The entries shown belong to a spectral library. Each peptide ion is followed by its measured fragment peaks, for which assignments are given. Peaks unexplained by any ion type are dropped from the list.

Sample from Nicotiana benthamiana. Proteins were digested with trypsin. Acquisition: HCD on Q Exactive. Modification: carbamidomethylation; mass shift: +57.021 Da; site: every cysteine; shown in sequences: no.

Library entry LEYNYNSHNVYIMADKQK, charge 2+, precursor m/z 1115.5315
> 720.370, 100 = y6
> 1107.025, 98 = precursor-NH3++
> 1234.553, 93 = b10
> 996.518, 78 = y8
> 403.266, 72 = y3
> 994.469, 72 = y16++
> 1209.628, 64 = y10
> 1510.686, 62 = b12
> 589.331, 61 = y5
> 1397.610, 57 = b11
> 518.292, 51 = y4
> 1547.761, 50 = y13
> 833.459, 49 = y7
> 1042.479, 49 = b17++
> 1433.726, 45 = y12
> 275.171, 45 = y2
> 1827.801, 43 = b15
> 1135.486, 42 = b9
> 258.143, 42 = y2-NH3
> 1641.748, 40 = b13
> 1712.781, 36 = b14
> 243.133, 35 = b2
> 855.916, 34 = y14++
> 257.160, 33 = y2-H2O
> 1021.435, 30 = b8
> 683.305, 28 = b5
> 278.113, 27 = int(YN)
> 1106.526, 27 = precursor-H2O++
> 985.963, 25 = y16-NH3++
> 993.436, 23 = a8
> 244.129, 21 = int(DK)
> 1095.586, 21 = y9
> 215.138, 20 = a2
Chance of being right: 0.99